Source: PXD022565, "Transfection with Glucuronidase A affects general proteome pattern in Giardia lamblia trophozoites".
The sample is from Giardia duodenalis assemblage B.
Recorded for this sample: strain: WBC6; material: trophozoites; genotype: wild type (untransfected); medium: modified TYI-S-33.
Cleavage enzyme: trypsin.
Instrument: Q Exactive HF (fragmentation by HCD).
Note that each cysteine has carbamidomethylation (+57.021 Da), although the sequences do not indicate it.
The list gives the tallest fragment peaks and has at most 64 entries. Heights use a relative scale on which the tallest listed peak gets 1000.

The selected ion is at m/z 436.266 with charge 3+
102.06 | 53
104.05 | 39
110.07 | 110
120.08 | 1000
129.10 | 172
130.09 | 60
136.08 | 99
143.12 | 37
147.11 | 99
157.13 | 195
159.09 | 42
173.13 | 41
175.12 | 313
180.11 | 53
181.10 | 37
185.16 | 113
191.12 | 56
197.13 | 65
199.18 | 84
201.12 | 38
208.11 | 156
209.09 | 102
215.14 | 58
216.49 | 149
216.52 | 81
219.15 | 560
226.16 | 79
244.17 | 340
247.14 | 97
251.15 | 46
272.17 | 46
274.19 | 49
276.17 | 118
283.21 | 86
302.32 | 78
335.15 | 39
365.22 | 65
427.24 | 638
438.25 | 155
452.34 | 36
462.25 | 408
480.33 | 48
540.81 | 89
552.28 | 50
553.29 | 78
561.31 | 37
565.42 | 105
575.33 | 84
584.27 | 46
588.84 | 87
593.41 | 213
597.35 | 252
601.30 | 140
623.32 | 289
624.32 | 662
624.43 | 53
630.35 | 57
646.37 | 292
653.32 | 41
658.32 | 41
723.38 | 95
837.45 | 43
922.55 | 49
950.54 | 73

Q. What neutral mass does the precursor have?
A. A neutral mass of 1305.776 Da follows from (m/z − 1.00728) × 3.

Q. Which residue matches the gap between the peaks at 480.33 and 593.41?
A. That is a gap of 113.08, so it matches leucine or isoleucine (L/I) (residue mass 113.08).

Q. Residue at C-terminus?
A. K (lysine).

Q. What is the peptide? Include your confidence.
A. ILRPIINNEPK
Conf.: 0.99
Runners-up: none in contention

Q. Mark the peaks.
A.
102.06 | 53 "immonium E"
104.05 | 39 "n/a"
110.07 | 110 "n/a"
120.08 | 1000 "n/a"
129.10 | 172 "y1-H2O+"
130.09 | 60 "y1-NH3+"
136.08 | 99 "n/a"
143.12 | 37 "n/a"
147.11 | 99 "y1+"
157.13 | 195 "n/a"
159.09 | 42 "n/a"
173.13 | 41 "n/a"
175.12 | 313 "n/a"
180.11 | 53 "n/a"
181.10 | 37 "n/a"
185.16 | 113 "n/a"
191.12 | 56 "n/a"
197.13 | 65 "n/a"
199.18 | 84 "a2+"
201.12 | 38 "n/a"
208.11 | 156 "n/a"
209.09 | 102 "n/a"
215.14 | 58 "n/a"
216.49 | 149 "n/a"
216.52 | 81 "n/a"
219.15 | 560 "n/a"
226.16 | 79 "y2-H2O+"
244.17 | 340 "y2+"
247.14 | 97 "n/a"
251.15 | 46 "n/a"
272.17 | 46 "n/a"
274.19 | 49 "n/a"
276.17 | 118 "n/a"
283.21 | 86 "n/a"
302.32 | 78 "n/a"
335.15 | 39 "n/a"
365.22 | 65 "n/a"
427.24 | 638 "n/a"
438.25 | 155 "n/a"
452.34 | 36 "a4+"
462.25 | 408 "n/a"
480.33 | 48 "b4+"
540.81 | 89 "y9++"
552.28 | 50 "n/a"
553.29 | 78 "n/a"
561.31 | 37 "n/a"
565.42 | 105 "a5+"
575.33 | 84 "n/a"
584.27 | 46 "y5-NH3+"
588.84 | 87 "y10-NH3++"
593.41 | 213 "b5+"
597.35 | 252 "y10++"
601.30 | 140 "y5+"
623.32 | 289 "n/a"
624.32 | 662 "n/a"
624.43 | 53 "n/a"
630.35 | 57 "n/a"
646.37 | 292 "n/a"
653.32 | 41 "n/a"
658.32 | 41 "n/a"
723.38 | 95 "n/a"
837.45 | 43 "n/a"
922.55 | 49 "n/a"
950.54 | 73 "n/a"

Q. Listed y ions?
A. y1, y2, y5, y9 and y10.

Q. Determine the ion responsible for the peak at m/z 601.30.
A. Ion: y5+. m/z: 601.30. Corresponds to the last 5 residues (NNEPK), charge 1+.

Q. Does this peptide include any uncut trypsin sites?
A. No.

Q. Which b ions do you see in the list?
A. b4 and b5.